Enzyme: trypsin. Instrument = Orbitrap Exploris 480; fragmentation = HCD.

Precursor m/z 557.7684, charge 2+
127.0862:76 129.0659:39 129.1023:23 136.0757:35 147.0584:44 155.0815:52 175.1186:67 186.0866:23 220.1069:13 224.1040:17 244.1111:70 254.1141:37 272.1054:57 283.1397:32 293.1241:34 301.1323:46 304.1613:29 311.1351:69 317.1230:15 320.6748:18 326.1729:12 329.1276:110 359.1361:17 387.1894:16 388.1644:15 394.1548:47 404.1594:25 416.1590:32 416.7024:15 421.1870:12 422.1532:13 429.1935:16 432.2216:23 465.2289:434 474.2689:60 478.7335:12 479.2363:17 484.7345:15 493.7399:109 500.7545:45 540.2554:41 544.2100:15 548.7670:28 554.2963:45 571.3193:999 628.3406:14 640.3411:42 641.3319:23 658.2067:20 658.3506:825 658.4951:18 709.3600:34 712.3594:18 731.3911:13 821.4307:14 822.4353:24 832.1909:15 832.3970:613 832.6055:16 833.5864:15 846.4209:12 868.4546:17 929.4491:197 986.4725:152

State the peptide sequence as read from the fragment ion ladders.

Taking the precursor at m/z 557.7684 with its charge of 2+, we get a neutral mass of 1113.522 Da.

Beginning at water plus a proton (19.018), read the y ions from the C-terminus:
y1 175.1186: +156.1008 = R
y2 304.1613: +129.0427 = E
y4 474.2689: +170.1076 = a gap consistent with A + V, or G + L/I
y5 571.3193: +97.0504 = P
y6 658.3506: +87.0313 = S
y 832.3970: +174.0464 = a mass that would fit S + S
y 929.4491: +97.0521 = P
y 986.4725: +57.0234 = G
Intact peptide (MH+) less the final y ion: 128.06 = a gap consistent with Q, or A + G

The b ions, taken from the N-terminus, build up from a proton (1.007):
b 129.0659: +128.0586 = a gap consistent with Q, or A + G
b 186.0866: +57.0207 = G
b 283.1397: +97.0531 = P

These steps get as far as <128.0586>GP<174.0464>SP<170.1076>ER, leaving the gaps open.

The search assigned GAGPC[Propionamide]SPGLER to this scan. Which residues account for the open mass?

The gap of 128.0586 is GA, calculated 128.059.
The gap of 174.0464 is C[Propionamide], calculated 174.046.
The gap of 170.1076 is GL, calculated 170.106.
The whole peptide comes to 1113.524 Da, against 1113.522 measured.

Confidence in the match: fairly high
Labelled peaks:
ion	m/z
y1	175.1186
y2	304.1613
y4	474.2689
y5	571.3193
y6	658.3506
y7	832.3970
y7²⁺	416.7024
y8	929.4491
y8²⁺	465.2289
y9	986.4725
y9²⁺	493.7399
b2	129.0659
b3	186.0866
b4	283.1397
y5-NH3	554.2963
y6-H2O	640.3411
y6-H2O²⁺	320.6748
y9-H2O²⁺	484.7345
p-H2O²⁺	548.7670
int. GP-CO	127.0862
int. GP	155.0815
int. PC[Propionamide]-CO	244.1111
int. PC[Propionamide]	272.1054
int. GPC[Propionamide]	329.1276
int. PC[Propionamide]S	359.1361
int. GPC[Propionamide]S	416.1590